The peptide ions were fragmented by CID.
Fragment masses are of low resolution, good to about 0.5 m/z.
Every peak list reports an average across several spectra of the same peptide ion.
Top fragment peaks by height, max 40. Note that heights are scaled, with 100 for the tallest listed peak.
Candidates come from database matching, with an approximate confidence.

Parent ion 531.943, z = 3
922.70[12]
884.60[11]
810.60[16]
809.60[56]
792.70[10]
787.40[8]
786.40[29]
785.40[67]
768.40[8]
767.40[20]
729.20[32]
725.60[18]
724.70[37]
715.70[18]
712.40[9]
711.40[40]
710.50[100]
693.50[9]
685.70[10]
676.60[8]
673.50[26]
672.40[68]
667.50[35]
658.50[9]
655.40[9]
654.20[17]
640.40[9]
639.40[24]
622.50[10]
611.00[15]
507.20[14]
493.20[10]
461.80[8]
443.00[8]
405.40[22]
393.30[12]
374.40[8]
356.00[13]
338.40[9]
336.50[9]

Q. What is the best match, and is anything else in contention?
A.
1. HSENGFLVAQHLNK: 99%

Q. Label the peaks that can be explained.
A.
y6^2+	356.00
y3	374.40
b7^2+	393.30
y7^2+	405.40
b8^2+	443.00
y8^2+	461.80
b11^2+	611.00
y5	639.40
y5 M+1	640.40
b12-H2O^2+	658.50
b12^2+	667.50
b6	672.40
b6 M+1	673.50
y12-H2O^2+	676.60
y12^2+	685.70
y6-NH3	693.50
y6	710.50
y6 M+1	711.40
b13-H2O^2+	715.70
b13^2+	724.70
y13^2+	729.20
b7	785.40
b7 M+1	786.40
y7	809.60
y7 M+1	810.60
b8	884.60
y8	922.70